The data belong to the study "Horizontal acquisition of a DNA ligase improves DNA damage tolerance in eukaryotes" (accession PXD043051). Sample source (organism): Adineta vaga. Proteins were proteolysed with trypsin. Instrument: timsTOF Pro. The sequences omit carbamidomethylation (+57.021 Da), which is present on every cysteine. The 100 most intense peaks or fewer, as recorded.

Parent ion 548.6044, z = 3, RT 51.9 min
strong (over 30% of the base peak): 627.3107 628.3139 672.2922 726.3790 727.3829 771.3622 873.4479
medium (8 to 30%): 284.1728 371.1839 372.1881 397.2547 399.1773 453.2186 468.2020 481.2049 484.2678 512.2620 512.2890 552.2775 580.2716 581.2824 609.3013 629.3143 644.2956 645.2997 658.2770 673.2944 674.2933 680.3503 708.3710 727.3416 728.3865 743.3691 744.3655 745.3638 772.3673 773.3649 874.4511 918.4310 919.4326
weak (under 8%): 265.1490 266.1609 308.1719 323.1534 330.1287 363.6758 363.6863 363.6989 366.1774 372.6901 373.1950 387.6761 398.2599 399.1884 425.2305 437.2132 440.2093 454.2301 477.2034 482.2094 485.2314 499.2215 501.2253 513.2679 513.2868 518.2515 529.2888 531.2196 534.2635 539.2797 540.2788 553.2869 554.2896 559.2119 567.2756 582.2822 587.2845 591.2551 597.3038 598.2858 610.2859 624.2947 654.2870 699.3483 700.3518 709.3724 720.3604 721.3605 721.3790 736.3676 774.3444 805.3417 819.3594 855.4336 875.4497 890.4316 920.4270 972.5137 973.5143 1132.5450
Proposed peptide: GFGHICVFVDDLHK, confident
Formula: C75H110N20O20S; Calculated monoisotopic mass: 1642.7926 Da; Precursor mass error: -0.7 ppm; Share of listed intensity explained: 72%; Order not shown by the fragments: G1-F2, G3-H4, H13-K14
Peak assignments: 284.1728 (y2), 397.2547 (y3), 512.2890 (y4), 627.3107 (y5), 726.3790 (y6), 873.4479 (y7), 972.5137 (y8), 720.3604 (y12^2), 399.1773 (b4), 512.2620 (b5), 672.2922 (b6), 771.3622 (b7), 918.4310 (b8), 266.1609 (y2-H2O), 609.3013 (y5-H2O), 610.2859 (y5-NH3), 708.3710 (y6-H2O), 855.4336 (y7-H2O), 654.2870 (b6-H2O), 371.1839 (a4), 484.2678 (a5), 644.2956 (a6), 743.3691 (a7), 890.4316 (a8), 308.1719 (int. GHI), 330.1287 (int. VDD), 366.1774 (int. DLH), 468.2020 (int. GHIC), 481.2049 (int. DDLH), 398.2599 (y3 13C), 482.2094 (int. DDLH 13C), 513.2679 (b5 13C), 628.3139 (y5 13C), 629.3143 (y5 13C2), 645.2997 (a6 13C), 673.2944 (b6 13C), 674.2933 (b6 13C2), 709.3724 (y6-H2O 13C), 727.3829 (y6 13C), 728.3865 (y6 13C2), 772.3673 (b7 13C), 773.3649 (b7 13C2), 874.4511 (y7 13C), 875.4497 (y7 13C2), 919.4326 (b8 13C), 973.5143 (y8 13C)